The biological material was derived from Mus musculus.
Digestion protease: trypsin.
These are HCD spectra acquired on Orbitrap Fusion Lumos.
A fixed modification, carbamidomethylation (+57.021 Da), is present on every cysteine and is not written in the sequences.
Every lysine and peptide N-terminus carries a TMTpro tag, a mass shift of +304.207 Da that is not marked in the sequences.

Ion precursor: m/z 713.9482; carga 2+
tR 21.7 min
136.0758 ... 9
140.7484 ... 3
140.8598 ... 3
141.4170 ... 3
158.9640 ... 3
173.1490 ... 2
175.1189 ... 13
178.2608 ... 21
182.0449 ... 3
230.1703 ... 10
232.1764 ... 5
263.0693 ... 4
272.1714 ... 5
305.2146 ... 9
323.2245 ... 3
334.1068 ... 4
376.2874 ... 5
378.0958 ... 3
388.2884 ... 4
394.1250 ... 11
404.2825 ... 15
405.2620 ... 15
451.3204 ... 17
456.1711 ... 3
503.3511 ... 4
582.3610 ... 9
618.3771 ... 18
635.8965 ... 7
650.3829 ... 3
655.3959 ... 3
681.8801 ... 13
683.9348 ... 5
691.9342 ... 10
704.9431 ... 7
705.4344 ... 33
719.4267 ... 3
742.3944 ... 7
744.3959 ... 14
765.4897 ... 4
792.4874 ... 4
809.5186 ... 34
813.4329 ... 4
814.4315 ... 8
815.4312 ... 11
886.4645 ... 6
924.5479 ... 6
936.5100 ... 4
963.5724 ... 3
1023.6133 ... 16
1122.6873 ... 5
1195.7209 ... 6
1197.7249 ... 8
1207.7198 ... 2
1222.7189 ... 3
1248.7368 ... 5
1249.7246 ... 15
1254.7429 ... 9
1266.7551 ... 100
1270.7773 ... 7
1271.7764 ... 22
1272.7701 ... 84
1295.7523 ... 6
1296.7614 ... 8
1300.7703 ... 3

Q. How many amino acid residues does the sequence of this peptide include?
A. A total of 7 residues.

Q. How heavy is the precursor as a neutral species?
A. Subtract 1.00728 from the m/z and multiply the result by 2: 1425.882 Da.

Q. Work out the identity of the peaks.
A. 175.12 -> y1 +R | 809.52 -> y4 +TTK | 405.26 -> y4 2+ | 924.55 -> y5 +D | 1023.61 -> y6 +V | 404.28 -> b1 +V | 503.35 -> b2 +V | 618.38 -> b3 +D | 719.43 -> b4 +T | 792.49 -> y4-NH3 | 376.29 -> a1 | 704.94 -> precursor-H2O 2+ | 705.43 -> precursor-NH3 2+ | 305.21 -> tag ion

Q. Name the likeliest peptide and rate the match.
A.
- VVDTTKR (95%)

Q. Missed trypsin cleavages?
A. The sequence shows 1: after K6.

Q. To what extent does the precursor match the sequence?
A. The theoretical value, m/z 713.9473, yields a relative error of +1.3 ppm.